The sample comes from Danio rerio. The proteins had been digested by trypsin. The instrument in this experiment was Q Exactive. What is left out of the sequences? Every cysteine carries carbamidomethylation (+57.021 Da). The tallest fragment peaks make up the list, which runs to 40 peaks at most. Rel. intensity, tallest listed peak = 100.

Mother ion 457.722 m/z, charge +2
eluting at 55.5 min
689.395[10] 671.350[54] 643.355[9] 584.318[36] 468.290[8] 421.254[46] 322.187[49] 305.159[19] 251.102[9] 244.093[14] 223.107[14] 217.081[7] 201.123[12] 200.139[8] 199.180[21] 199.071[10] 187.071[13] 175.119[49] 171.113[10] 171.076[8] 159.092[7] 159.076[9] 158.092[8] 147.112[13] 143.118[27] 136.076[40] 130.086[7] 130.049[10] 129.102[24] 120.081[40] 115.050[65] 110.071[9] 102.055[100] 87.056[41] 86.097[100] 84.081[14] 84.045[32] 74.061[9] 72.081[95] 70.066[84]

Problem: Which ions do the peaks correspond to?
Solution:
m/z 102.055: E immonium
m/z 72.081: V immonium
m/z 115.050: b2
m/z 671.350: y5
m/z 175.119: y1
m/z 322.187: y2
m/z 421.254: y3
m/z 87.056: a2
m/z 136.076: Y immonium
m/z 120.081: F immonium
m/z 584.318: y4
m/z 84.045: E-H2O immonium
m/z 305.159: y2-NH3
m/z 223.107: int SY-CO
m/z 244.093: b3
m/z 187.071: int GE
m/z 199.071: int ES-H2O
m/z 251.102: int SY
m/z 159.076: int GE-CO
m/z 158.092: y1-NH3
m/z 217.081: int ES

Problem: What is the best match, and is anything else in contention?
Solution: GGESYVFR
How sure: 0.99

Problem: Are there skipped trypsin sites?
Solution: No, none.

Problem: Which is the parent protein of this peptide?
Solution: Myomesin-1 (myom1b, A0A8M6Z7G3), residues 904 to 911.